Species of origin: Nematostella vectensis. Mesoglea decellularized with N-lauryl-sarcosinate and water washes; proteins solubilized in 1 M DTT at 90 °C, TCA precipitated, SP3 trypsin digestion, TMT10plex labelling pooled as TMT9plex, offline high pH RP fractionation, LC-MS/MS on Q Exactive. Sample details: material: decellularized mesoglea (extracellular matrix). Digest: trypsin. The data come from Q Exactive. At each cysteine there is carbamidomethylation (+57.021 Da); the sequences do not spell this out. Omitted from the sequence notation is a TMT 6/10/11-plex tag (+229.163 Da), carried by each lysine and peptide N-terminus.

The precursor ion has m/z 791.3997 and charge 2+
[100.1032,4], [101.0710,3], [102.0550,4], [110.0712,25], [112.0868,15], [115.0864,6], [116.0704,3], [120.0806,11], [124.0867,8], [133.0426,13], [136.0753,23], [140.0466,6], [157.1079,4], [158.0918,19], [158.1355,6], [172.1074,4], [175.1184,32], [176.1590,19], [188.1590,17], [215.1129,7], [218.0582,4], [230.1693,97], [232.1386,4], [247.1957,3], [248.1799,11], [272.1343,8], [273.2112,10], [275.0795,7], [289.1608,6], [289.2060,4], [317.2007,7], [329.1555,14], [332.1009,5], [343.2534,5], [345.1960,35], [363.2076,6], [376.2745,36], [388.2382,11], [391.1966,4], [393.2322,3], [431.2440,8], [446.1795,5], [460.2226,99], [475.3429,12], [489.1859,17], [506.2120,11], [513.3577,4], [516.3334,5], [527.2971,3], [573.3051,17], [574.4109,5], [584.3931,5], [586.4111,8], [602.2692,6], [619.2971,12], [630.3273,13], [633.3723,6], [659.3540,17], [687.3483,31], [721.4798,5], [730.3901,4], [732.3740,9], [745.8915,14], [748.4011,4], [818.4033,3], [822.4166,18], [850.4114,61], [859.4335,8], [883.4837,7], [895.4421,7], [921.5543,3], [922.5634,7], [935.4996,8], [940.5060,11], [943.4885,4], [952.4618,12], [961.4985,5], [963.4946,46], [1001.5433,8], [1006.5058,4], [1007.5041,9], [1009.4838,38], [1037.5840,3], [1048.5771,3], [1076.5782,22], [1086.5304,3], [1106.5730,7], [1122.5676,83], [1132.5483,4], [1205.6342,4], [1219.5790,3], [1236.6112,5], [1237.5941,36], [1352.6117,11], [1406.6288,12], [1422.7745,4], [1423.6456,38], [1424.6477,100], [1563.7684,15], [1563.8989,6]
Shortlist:
1. DDLGGYLLCGGGR, 99%
PTMs: only the fixed ones
Intensity explained: 60%
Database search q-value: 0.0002
Order not fixed by the main ion series: none
Fragment ions: 112.09 (imm(R-NH3)), 133.04 (imm(C(cam))), 136.08 (imm(Y)), 157.11 (y1-H2O), 158.09 (y1-NH3), 175.12 (y1), 215.11 (y2-NH3), 218.06 (internal-CG), 230.17 (intact tag), 232.14 (y2), 272.13 (y3-NH3), 275.08 (internal-CGG), 289.16 (y3), 317.20 (a1), 329.16 (y4-NH3), 332.10 (internal-CGGG), 345.20 (b1), 391.20 (internal-LGGY), 460.22 (b2), 489.19 (y5-NH3), 506.21 (y5), 573.31 (b3), 602.27 (y6-NH3), 619.30 (y6), 630.33 (b4), 659.35 (a5), 687.35 (b5), 732.37 (y7), 822.42 (a6), 850.41 (b6), 895.44 (y8), 935.50 (a7), 952.46 (y9), 963.49 (b7), 1009.48 (y10), 1048.58 (a8), 1076.58 (b8), 1122.57 (y11), 1219.58 (y12-H2O), 1236.61 (b9), 1237.59 (y12)